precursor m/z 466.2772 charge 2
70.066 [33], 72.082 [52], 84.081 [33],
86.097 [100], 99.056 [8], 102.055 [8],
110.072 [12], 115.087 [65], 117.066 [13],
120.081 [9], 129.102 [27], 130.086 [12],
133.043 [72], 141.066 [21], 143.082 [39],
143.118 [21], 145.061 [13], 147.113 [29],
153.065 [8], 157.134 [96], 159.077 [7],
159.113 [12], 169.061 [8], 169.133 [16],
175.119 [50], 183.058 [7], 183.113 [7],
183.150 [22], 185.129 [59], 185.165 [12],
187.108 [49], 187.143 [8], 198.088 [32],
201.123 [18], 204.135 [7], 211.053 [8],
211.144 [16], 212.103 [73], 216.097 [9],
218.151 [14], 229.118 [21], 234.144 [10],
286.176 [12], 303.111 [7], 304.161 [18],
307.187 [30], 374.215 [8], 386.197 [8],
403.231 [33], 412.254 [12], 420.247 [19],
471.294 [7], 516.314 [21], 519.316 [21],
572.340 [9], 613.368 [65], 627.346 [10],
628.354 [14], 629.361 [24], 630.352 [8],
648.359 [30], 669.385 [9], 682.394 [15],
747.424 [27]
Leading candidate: ALVEVK(cm)SK, probability 0.75
Observed mass: 930.540 Da
Ions assigned: 72.082 V immonium, 84.081 K-NH3 immonium, 86.097 L/I immonium, 102.055 E immonium, 129.102 y1-H2O, 130.086 y1-NH3, 147.113 y1, 157.134 a2, 185.129 b2, 234.144 y2, 374.215 y6^2, 420.247 y3, 519.316 y4, 630.352 y5-H2O, 648.359 y5, 747.424 y6

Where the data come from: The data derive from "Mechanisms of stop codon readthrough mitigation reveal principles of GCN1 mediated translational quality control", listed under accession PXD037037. The study covers Caenorhabditis elegans and Homo sapiens. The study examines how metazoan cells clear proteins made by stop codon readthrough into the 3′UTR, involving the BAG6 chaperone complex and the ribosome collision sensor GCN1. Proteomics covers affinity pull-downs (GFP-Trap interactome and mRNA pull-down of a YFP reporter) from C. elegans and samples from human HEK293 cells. Cleaved with trypsin. Which instrument and fragmentation? Q Exactive HF and HCD.